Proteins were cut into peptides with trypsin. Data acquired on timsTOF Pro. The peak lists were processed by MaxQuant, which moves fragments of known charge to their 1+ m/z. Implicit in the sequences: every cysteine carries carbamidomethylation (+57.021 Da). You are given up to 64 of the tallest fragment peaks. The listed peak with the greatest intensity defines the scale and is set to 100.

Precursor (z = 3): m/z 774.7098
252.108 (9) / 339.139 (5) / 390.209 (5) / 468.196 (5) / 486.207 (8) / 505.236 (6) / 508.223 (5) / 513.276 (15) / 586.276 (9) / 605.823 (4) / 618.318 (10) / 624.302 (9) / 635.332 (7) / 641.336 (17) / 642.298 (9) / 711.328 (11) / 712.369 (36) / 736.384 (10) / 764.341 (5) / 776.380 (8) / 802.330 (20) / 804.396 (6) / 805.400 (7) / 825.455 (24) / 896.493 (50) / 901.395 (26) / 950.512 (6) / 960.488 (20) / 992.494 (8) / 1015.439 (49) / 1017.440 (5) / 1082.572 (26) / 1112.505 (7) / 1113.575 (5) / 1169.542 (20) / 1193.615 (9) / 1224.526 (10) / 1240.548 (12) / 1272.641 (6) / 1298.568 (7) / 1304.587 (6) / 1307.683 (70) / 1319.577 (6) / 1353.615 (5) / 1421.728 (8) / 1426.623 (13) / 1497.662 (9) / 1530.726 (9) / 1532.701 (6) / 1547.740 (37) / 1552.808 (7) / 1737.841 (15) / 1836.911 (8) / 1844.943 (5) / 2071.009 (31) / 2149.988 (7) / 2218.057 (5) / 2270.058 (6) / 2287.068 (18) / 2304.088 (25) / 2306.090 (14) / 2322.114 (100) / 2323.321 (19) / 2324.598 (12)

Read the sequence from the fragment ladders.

The neutral mass is 2321.108 Da for the 3+ precursor at m/z 774.7098.

Take water plus a proton (19.018) as the start and read the y series from the C-terminus:
y ion 513.276: +494.258 = an unread stretch
y ion 641.336: +128.060 = Q
y ion 712.369: +71.033 = A
y ion 825.455: +113.086 = L/I
y ion 896.493: +71.038 = A
y ion 1082.572: +186.079 = W
y ion 1307.683: +225.111 = possibly P + Q (order not shown)
y ion 1421.728: +114.045 = N
y ion 1737.841: +316.113 = possibly C(+57.02) + R (order not shown)
y ion 1836.911: +99.070 = V
y ion 2071.009: +234.098 = possibly A + Y, or F + S, or H + P (order not shown)
Step from the last y ion to MH+: 251.11 = possibly H + N (order not shown)

The b ions, taken from the N-terminus, build up from a proton (1.007):
b2 252.108: +251.101 = possibly H + N (order not shown)
b3 339.139: +87.031 = S
b4 486.207: +147.068 = F
b ion 642.298: +156.091 = possibly R, or G + V (order not shown)
b ion 802.330: +160.032 = C(+57.02)
b ion 901.395: +99.065 = V
b ion 1015.439: +114.044 = N
b ion 1240.548: +225.109 = possibly P + Q (order not shown)
b ion 1426.623: +186.075 = W
b ion 1497.662: +71.039 = A

Between the cleavages of b 642.298 and y 1737.841, by the precursor mass: 57.02 = G

Combined: [251.101 Da]SFVGCVN[225.109 Da]WALAQ[494.258 Da]. These steps give only the mass of each gap. Any L could be I.

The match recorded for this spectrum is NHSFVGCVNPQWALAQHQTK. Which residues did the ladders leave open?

NH weighs 251.102, for the gap of 251.101.
PQ weighs 225.111, for the gap of 225.109.
HQTK weighs 494.260, for the gap of 494.258.
The peptide's calculated mass is 2321.112 Da.

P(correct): 99%
Peak labels: 252.108 = b2; 339.139 = b3; 468.196 = b4-18; 486.207 = b4; 508.223 = b9^2; 513.276 = y4; 605.823 = y10^2; 624.302 = y5-17; 641.336 = y5; 642.298 = b6; 712.369 = y6; 802.330 = b7; 825.455 = y7; 896.493 = y8; 901.395 = b8; 992.494 = y17^2; 1015.439 = b9; 1082.572 = y9; 1240.548 = b11; 1307.683 = y11; 1421.728 = y12; 1426.623 = b12; 1497.662 = b13; 1737.841 = y15; 1836.911 = y16; 2071.009 = y18; 2322.114 = p